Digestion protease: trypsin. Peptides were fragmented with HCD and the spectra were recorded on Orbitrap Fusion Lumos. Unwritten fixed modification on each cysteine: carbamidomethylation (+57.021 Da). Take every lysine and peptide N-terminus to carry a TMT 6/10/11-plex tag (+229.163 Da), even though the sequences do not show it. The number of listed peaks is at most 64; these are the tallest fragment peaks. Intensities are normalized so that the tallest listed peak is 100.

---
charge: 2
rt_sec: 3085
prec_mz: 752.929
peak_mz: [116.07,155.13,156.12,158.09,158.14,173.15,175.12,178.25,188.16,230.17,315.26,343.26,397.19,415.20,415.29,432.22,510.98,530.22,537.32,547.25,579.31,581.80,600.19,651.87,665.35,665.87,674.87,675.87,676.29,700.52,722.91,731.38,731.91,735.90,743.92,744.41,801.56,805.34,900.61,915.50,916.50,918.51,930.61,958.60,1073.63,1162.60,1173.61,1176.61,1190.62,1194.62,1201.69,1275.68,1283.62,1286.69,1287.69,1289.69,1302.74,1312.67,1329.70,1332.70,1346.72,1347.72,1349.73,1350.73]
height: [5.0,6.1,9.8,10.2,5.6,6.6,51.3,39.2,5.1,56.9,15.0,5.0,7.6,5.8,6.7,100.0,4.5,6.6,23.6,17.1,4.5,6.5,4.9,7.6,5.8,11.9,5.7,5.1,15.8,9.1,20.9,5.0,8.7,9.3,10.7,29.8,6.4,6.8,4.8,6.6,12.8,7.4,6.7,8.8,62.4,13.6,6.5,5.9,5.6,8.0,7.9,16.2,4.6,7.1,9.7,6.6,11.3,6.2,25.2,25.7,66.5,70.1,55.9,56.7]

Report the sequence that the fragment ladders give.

Given a precursor m/z of 752.929 and a charge of 2+, the neutral mass equals 1503.843 Da.

y series from the C-terminal end, starting value H2O + H+ (19.018):
y1 175.12: +156.10 = R
y3 432.22: +257.10 = tentatively A + W, or C(+57.02) + P, or E + Q, order unknown
y4 547.25: +115.03 = D
y5 676.29: +129.04 = E
y6 805.34: +129.05 = E
y7 1162.60: +357.26 = K(+229.16)
Remaining mass between the last y ion and MH+: 342.25 = L/I with the terminal +229.16

b ladder, read from the N-terminal end, beginning with a proton (1.007):
b1 343.26: +342.25 = L/I with the terminal +229.16
b2 700.52: +357.26 = K(+229.16)
b4 958.60: +258.08 = tentatively E + E
b5 1073.63: +115.03 = D
b6 1201.69: +128.06 = Q
Difference between MH+ less water and the last b ion: 285.15 = tentatively E + R, or V + W, order unknown

Given the precursor mass, the b ion at 1201.69 and the y ion at 175.12 break bonds that are 129.05 apart: E

So the match is IKEEDQER, and its mass works out to 1503.830 Da. The ladders do not distinguish L from I.

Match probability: 0.99
Ion assignments: 175.12 [y1], 432.22 [y3], 547.25 [y4], 676.29 [y5], 805.34 [y6], 1162.60 [y7], 581.80 [y7++], 343.26 [b1], 700.52 [b2], 958.60 [b4], 1073.63 [b5], 537.32 [b5++], 1201.69 [b6], 665.87 [b7++], 158.09 [y1-NH3], 415.20 [y3-NH3], 530.22 [y4-NH3], 315.26 [a1], 801.56 [a3], 930.61 [a4], 743.92 [prec-H2O++], 744.41 [prec-NH3++], 731.38 [int. KEED], 230.17 [intact tag]